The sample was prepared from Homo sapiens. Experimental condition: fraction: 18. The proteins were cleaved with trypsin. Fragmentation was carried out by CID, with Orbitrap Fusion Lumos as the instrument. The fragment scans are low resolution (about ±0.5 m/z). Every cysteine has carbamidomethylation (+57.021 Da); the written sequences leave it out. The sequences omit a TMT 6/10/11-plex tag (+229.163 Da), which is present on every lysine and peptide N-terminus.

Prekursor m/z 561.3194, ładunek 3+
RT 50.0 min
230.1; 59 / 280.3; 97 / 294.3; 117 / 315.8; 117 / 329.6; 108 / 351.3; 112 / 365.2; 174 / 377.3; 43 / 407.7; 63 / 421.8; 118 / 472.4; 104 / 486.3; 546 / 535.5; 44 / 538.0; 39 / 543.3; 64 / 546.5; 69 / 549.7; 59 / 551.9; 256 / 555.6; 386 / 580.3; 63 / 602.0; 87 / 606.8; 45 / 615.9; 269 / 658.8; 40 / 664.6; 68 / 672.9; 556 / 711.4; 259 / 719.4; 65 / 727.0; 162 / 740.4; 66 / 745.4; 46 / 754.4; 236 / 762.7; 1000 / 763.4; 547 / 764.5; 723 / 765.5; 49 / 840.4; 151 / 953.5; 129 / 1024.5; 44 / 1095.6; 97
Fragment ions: {"y4": 580.3, "y5": 711.4, "y6": 840.4, "y7": 953.5, "y8": 1024.5, "y9": 1095.6, "b1 2+": 294.3, "b2 2+": 329.6, "b3 2+": 365.2, "b4 2+": 421.8, "b5 2+": 486.3, "b6 2+": 551.9, "b7 2+": 615.9, "b8 2+": 672.9, "b9 2+": 754.4, "b7-H2O 2+": 606.8, "b9-H2O 2+": 745.4, "precursor-H2O 3+": 555.6}
Peptide candidates:
1) KAALEMQNYR (prob. 99%)
PTMs: only the fixed ones
Calculated monoisotopic mass: 1680.9387 Da
Mass error: -1.4 ppm
Intensity explained: 49%
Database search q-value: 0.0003
Organism: Homo sapiens
Measured neutral mass: 1680.936 Da
Stretches of unproven order: none